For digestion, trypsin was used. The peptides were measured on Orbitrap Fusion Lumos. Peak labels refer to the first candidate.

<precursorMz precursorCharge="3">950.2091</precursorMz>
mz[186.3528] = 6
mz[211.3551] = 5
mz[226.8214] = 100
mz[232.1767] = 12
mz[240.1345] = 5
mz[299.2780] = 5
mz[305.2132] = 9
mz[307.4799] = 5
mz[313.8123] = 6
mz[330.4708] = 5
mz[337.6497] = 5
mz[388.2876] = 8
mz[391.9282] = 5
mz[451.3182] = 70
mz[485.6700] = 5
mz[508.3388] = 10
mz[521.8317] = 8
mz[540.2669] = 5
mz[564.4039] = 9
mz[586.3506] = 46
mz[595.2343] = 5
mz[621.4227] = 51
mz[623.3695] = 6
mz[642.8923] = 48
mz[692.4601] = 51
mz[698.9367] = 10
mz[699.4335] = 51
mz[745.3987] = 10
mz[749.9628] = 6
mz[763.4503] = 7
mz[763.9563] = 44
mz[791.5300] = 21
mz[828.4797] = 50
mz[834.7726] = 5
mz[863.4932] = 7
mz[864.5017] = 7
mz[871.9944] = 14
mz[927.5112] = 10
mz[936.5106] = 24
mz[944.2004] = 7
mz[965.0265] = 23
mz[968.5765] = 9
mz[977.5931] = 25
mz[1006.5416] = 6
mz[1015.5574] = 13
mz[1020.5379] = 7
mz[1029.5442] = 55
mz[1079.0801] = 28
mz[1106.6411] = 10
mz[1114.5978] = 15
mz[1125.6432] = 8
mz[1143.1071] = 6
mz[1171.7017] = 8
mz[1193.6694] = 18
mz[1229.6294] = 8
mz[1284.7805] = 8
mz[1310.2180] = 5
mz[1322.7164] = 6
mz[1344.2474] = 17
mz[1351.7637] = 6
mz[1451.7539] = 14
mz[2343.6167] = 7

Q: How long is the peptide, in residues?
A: 18 residues long.

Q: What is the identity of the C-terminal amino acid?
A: K, that is, lysine.

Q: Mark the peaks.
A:
451.3182  y1 +K[+304.2071]
564.4039  y2 +I
621.4227  y3 +G
692.4601  y4 +A
791.5300  y5 +V
977.5931  y7 +GE
1106.6411  y8 +E
1193.6694  y9 +S
1322.7164  y10 +E
1451.7539  y11 +E
521.8317  b4^2
1171.7017  b5 +E
586.3506  b5^2
1284.7805  b6 +I
642.8923  b6^2
699.4335  b7^2 +I
763.9563  b8^2 +E
828.4797  b9^2 +E
871.9944  b10^2 +S
936.5106  b11^2 +E
965.0265  b12^2 +G
1029.5442  b13^2 +E
1079.0801  b14^2 +V
1114.5978  b15^2 +A
1143.1071  b16^2 +G
927.5112  b11-H2O^2
1020.5379  b13-H2O^2
944.2004  precursor-H2O^3
305.2132  cleaved tag

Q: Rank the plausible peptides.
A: [+304.2071]-GFK[+304.2071]TEIIEESEGEVAGIK[+304.2071] [firm, 99%]

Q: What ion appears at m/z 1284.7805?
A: The peak at m/z 1284.7805 is assigned to b6, which represents the first 6 residues (GFKTEI), charge 1+.

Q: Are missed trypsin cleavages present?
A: The peptide has 1, after K3.

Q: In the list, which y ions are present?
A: y1, y2, y3, y4, y5, y7, y8, y9, y10 and y11.